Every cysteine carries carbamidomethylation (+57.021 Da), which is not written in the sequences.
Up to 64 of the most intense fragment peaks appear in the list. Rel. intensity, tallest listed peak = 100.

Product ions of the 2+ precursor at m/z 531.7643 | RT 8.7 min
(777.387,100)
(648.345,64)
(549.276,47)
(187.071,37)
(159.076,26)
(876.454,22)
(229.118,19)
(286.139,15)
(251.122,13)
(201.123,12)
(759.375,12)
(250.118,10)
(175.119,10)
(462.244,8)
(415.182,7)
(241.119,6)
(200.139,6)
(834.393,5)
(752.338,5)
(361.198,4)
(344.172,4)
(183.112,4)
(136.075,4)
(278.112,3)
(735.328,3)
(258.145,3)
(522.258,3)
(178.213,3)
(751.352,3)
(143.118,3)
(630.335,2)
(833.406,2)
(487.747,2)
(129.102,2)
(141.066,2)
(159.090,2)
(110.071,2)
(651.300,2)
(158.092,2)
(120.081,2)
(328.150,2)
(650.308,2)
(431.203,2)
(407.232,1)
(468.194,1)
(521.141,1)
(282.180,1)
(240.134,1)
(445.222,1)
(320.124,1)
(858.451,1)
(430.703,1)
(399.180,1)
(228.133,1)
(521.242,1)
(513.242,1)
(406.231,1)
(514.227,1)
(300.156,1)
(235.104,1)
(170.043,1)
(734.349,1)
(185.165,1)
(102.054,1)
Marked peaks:
175.12	y1+
361.20	y2+
462.24	y3+
549.28	y4+
648.35	y5+
777.39	y6+
876.45	y7+
187.07	b2+
286.14	b3+
415.18	b4+
158.09	y1-NH3+
344.17	y2-NH3+
445.22	y3-NH3+
630.34	y5-H2O+
759.38	y6-H2O+
858.45	y7-H2O+
159.08	a2+
258.15	a3+
201.12	internal VE-CO
229.12	internal VE
300.16	internal AVE
102.05	E immonium
159.09	W immonium
What it could be:
1. DAVEVSTWR: near certain, 99%
Modified residues: none | Elemental formula: C46H71N13O16 | Mass error: -0.1 ppm | Cleavages seen: 7 of 8 | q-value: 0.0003 | Order not fixed by the main ion series: D1-A2

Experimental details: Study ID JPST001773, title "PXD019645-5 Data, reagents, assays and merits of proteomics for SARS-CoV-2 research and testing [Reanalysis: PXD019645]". Enzyme: trypsin. Instrument for these spectra: Orbitrap Fusion Lumos.